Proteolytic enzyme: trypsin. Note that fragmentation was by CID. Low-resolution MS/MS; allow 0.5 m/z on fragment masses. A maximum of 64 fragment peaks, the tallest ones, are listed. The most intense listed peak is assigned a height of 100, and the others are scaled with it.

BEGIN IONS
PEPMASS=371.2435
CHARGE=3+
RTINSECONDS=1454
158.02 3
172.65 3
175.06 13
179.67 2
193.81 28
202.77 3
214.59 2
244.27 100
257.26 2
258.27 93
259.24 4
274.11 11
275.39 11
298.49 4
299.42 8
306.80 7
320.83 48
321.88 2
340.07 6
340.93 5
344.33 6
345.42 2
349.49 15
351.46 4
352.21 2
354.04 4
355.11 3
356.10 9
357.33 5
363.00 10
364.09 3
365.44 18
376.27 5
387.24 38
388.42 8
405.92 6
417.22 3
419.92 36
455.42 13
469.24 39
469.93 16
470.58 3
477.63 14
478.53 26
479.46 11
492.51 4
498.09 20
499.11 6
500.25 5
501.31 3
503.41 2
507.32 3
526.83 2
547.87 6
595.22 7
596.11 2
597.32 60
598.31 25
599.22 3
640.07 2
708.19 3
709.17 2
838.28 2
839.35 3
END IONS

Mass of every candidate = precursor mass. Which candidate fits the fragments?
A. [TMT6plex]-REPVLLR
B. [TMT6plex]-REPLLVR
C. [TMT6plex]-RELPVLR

Which one? B, [TMT6plex]-REPLLVR. Ion types: b and y; matched: 10 for A, 14 for B and 9 for C.

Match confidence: very strong, 99%
Fragment annotation:
- 175.06: y1
- 193.81: b1^2
- 258.27: b2^2
- 274.11: y2
- 365.44: parent-H2O^3
- 387.24: y3
- 388.42: y3+i
- 419.92: b5^2
- 469.24: b6^2
- 498.09: b2-NH3
- 499.11: b2-NH3+i
- 597.32: y5
- 598.31: y5+i